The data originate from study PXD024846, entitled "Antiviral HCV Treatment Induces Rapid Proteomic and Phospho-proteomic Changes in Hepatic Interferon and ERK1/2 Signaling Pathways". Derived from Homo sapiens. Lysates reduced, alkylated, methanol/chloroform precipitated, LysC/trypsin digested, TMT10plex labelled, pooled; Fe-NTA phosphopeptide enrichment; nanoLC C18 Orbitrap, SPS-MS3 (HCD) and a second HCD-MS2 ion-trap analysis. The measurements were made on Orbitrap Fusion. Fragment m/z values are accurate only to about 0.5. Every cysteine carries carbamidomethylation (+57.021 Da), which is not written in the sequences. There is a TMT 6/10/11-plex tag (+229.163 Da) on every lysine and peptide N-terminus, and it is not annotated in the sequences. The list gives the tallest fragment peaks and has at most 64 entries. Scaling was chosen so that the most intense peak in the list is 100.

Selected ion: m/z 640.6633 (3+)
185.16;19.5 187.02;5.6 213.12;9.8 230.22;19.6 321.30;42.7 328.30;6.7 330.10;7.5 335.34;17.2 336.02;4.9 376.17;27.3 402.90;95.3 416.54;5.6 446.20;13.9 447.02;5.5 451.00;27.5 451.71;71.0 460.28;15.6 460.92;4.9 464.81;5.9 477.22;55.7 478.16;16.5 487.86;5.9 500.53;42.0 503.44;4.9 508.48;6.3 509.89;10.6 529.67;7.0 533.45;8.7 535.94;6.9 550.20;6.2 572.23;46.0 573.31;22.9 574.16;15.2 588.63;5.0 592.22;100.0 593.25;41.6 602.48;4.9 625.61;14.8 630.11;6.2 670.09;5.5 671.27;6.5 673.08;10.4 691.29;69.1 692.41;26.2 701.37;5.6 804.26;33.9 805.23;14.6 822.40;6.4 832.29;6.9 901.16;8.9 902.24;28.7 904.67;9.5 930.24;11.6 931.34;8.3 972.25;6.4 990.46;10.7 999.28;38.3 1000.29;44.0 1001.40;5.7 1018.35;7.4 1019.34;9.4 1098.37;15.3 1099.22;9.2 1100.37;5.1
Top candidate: ESGS(ph)PYSVLVDTK (95%)
Chemical formula: C76[13C]8H137N16[15N]2O30P
Theoretical neutral mass: 1918.9695 Da
Mass error: -0.7 ppm
Intensity explained: 59%
Bond coverage: 8 of 12
Protein: Zinc finger protein 652 (ZNF652, Q9Y2D9)
Measured neutral mass: 1918.968 Da
Residues whose order the peaks leave open: E1-S2, G3-S4, P5-Y6, S7-V8
Peak labels:
y3: 592.22
y5(2+): 402.90
y4: 691.29
y2: 477.22
b4-H3PO4: 572.23
y3 M+1: 593.25
b7-H2O: 999.28
y5: 804.26
y1: 376.17
y4 M+1: 692.41
b4-H3PO4 M+1: 573.31
y2 M+1: 478.16
b7-H3PO4(2+) or y2-NH3: 460.28
b8-H2O: 1098.37
y9(2+): 625.61
y5 M+1: 805.23
b2: 446.20
b6: 930.24
y7: 990.46
b8-H3PO4(2+): 509.89
b8-H2O M+1: 1099.22
b6 M+1: 931.34
b8-H3PO4: 1018.35
b6-H3PO4: 832.29
b6-H3PO4(2+): 416.54
b2 M+1: 447.02
b4: 670.09